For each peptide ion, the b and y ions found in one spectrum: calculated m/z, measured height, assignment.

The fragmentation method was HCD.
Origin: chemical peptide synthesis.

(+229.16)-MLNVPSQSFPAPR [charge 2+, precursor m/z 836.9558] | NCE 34
175.1190 50 (y1)
272.1717 110 (y2)
361.2107 460 (b1)
440.2616 190 (y4)
474.2948 270 (b2)
587.3300 70 (y5)
588.3377 739 (b3)
674.3621 40 (y6)
687.4061 629 (b4)
802.4206 30 (y7)
871.4909 40 (b6)
889.4526 40 (y8)
986.5054 999 (y9)
1085.5739 140 (y10)
1086.5815 150 (b8)
1199.6167 320 (y11)
1233.6499 100 (b9)
1312.7008 300 (y12)
1401.7397 40 (b11)

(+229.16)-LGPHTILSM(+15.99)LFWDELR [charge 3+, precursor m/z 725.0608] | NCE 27
175.1190 125 (y1)
288.2030 187 (y2)
317.6974 187 (b4^2)
368.2212 999 (b5^2)
417.2456 125 (y3)
424.7632 874 (b6^2)
481.3052 749 (b7^2)
524.8213 250 (b8^2)
532.2725 187 (y4)
598.3390 500 (b9^2)
606.7896 62 (y9^2)
634.3874 125 (b4)
654.8810 562 (b10^2)
718.3519 375 (y5)
728.4152 312 (b11^2)
735.4351 62 (b5)
821.4548 62 (b12^2)
848.5192 62 (b6)
865.4203 562 (y6)
878.9683 62 (b13^2)
943.4896 62 (b14^2)
961.6032 62 (b7)
978.5043 250 (y7)
1125.5398 125 (y8)
1212.5718 312 (y9)
1325.6559 250 (y10)

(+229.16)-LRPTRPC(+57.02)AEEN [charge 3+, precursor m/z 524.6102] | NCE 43
133.0608 999 (y1)
250.1813 464 (b2^2)
262.1034 28 (y2)
343.2543 239 (b1)
349.2315 42 (b4^2)
427.2821 127 (b5^2)
475.8085 577 (b6^2)
499.3554 84 (b2)
555.8238 127 (b7^2)
591.3423 98 (b8^2)
655.8636 310 (b9^2)
697.4558 42 (b4)
719.2665 28 (y6)
720.3849 98 (b10^2)
1073.4680 56 (y9)

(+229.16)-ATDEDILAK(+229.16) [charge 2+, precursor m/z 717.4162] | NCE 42
301.2073 310 (b1)
376.2757 420 (y1)
402.2550 110 (b2)
447.3128 350 (y2)
517.2819 470 (b3)
560.3969 230 (y3)
646.3245 110 (b4)
673.4810 170 (y4)
761.3515 999 (b5)
788.5079 40 (y5)
874.4355 210 (b6)
917.5505 50 (y6)
987.5196 120 (b7)
1032.5775 20 (y7)
1058.5568 40 (b8)
1133.6251 30 (y8)

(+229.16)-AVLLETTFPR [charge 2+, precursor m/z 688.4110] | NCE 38
175.1190 220 (y1)
272.1717 470 (y2)
301.2073 999 (b1)
400.2757 829 (b2)
419.2401 150 (y3)
513.3598 789 (b3)
520.2878 110 (y4)
621.3355 529 (y5)
626.4438 579 (b4)
750.3781 170 (y6)
755.4865 569 (b5)
856.5341 200 (b6)
863.4622 240 (y7)
957.5818 140 (b7)
976.5462 330 (y8)
1075.6146 320 (y9)
1104.6503 30 (b8)

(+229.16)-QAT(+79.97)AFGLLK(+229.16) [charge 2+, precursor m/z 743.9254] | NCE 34
330.2363 330 (y4^2)
358.2288 999 (b1)
376.2757 959 (y1)
429.2659 599 (b2)
489.3598 470 (y2)
602.4438 130 (y3)
610.2799 20 (b3)
659.4653 569 (y4)
681.3170 30 (b4)
806.5338 420 (y5)
828.3854 70 (b5)
877.5709 639 (y6)
998.4910 50 (b7)
1111.5751 30 (b8)

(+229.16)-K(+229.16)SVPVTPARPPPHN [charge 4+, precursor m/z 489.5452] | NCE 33
133.0608 160 (y1)
270.1197 40 (y2)
294.2177 40 (b1^2)
337.7337 60 (b2^2)
367.1725 40 (y3)
387.2679 529 (b3^2)
435.7943 20 (b4^2)
443.2381 40 (y8^2)
464.2252 40 (y4)
465.6343 999 (b9^3)
485.3285 380 (b5^2)
493.7620 20 (y9^2)
497.9852 509 (b10^3)
530.3362 100 (b11^3)
535.8524 230 (b6^2)
561.2780 90 (y5)
562.6871 190 (b12^3)
591.8226 30 (y11^2)
608.3734 150 (b13^3)
619.8973 30 (b8^2)
773.5286 20 (b3)
885.4689 90 (y8)
986.5167 20 (y9)

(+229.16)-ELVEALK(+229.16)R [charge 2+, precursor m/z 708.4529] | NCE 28
175.1190 709 (y1)
358.7527 140 (y4^2)
359.2128 999 (b1)
423.2740 50 (y5^2)
472.2969 639 (b2)
472.8082 30 (y6^2)
529.3502 400 (y7^2)
532.3768 100 (y2)
571.3653 400 (b3)
621.3971 410 (b7^2)
645.4609 100 (y3)
716.4980 599 (y4)
771.4450 360 (b5)
845.5406 400 (y5)
884.5291 270 (b6)
944.6090 450 (y6)
1057.6931 689 (y7)
1241.7870 709 (b7)

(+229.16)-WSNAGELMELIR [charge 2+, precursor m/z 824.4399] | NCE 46
175.1190 999 (y1)
288.2030 130 (y2)
401.2871 310 (y3)
416.2495 320 (b1)
503.2816 170 (b2)
530.3297 70 (y4)
617.3245 300 (b3)
661.3702 90 (y5)
688.3616 180 (b4)
745.3831 340 (b5)
774.4542 160 (y6)
874.4257 899 (b6)
960.5182 70 (y8)
987.5097 300 (b7)
1031.5554 50 (y9)
1118.5502 50 (b8)
1145.5983 30 (y10)
1232.6304 80 (y11)
1247.5928 30 (b9)

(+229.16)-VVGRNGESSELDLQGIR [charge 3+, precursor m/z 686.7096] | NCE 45
173.1159 20 (y3^2)
175.1190 909 (y1)
288.2030 90 (y2)
321.2184 120 (b4^2)
329.2386 579 (b1)
345.2245 200 (y3)
378.2399 40 (b5^2)
428.3070 420 (b2)
473.2831 150 (y4)
485.3285 210 (b3)
514.7880 30 (b8^2)
558.3040 90 (b9^2)
586.3671 999 (y5)
622.8253 430 (b10^2)
641.4296 40 (b4)
679.3673 100 (b11^2)
701.3940 270 (y6)
736.8807 719 (b12^2)
793.4228 30 (b13^2)
814.4781 170 (y7)
865.4450 30 (y16^2)
942.5048 40 (b16^2)
943.5208 80 (y8)
1030.5527 90 (y9)
1117.5848 100 (y10)
1244.6432 60 (b10)
1303.6488 40 (y12)
1472.7543 40 (b12)

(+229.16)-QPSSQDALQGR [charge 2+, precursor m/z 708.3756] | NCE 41
175.1190 240 (y1)
232.1404 110 (y2)
358.2288 959 (b1)
360.1990 80 (y3)
455.2816 40 (b2)
473.2831 80 (y4)
529.7649 10 (y10^2)
542.3136 120 (b3)
544.3202 999 (y5)
629.3456 80 (b4)
659.3471 90 (y6)
757.4042 40 (b5)
787.4057 40 (y7)
872.4312 390 (b6)
874.4377 100 (y8)
943.4683 240 (b7)
961.4697 130 (y9)
1056.5522 70 (b8)
1058.5225 909 (y10)
1184.6108 10 (b9)

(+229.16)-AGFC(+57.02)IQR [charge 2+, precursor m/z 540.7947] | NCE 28
175.1190 999 (y1)
301.2073 280 (b1)
358.2288 60 (b2)
416.2616 30 (y3)
505.2972 130 (b3)
576.2922 40 (y4)
665.3278 300 (b4)
778.4119 240 (b5)
780.3821 140 (y6)
906.4705 250 (b6)

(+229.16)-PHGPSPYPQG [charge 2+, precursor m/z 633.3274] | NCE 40
204.0979 320 (y2)
301.1506 999 (y3)
353.1977 310 (b5^2)
401.7241 120 (b6^2)
464.2140 30 (y4)
464.2819 529 (b2)
483.2558 130 (b7^2)
521.3033 509 (b3)
618.3561 60 (b4)
705.3881 300 (b5)
965.5042 270 (b7)

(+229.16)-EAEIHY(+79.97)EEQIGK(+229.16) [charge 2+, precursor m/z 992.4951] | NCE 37
359.2128 420 (b1)
376.2757 509 (y1)
430.2499 290 (b2)
433.2972 639 (y2)
546.3813 300 (y3)
559.2925 999 (b3)
591.2575 40 (b7^2)
655.7788 40 (b8^2)
656.8104 80 (y8^2)
672.3766 559 (b4)
674.4398 180 (y4)
713.3525 40 (y9^2)
719.8081 80 (b9^2)
809.4355 350 (b5)
932.5250 210 (y6)
1052.4651 110 (b6)
1175.5547 170 (y7)
1181.5077 200 (b7)
1310.5503 60 (b8)
1312.6136 190 (y8)
1425.6976 60 (y9)
1438.6089 120 (b9)
1551.6930 50 (b10)
1608.7145 50 (b11)
1625.7773 40 (y11)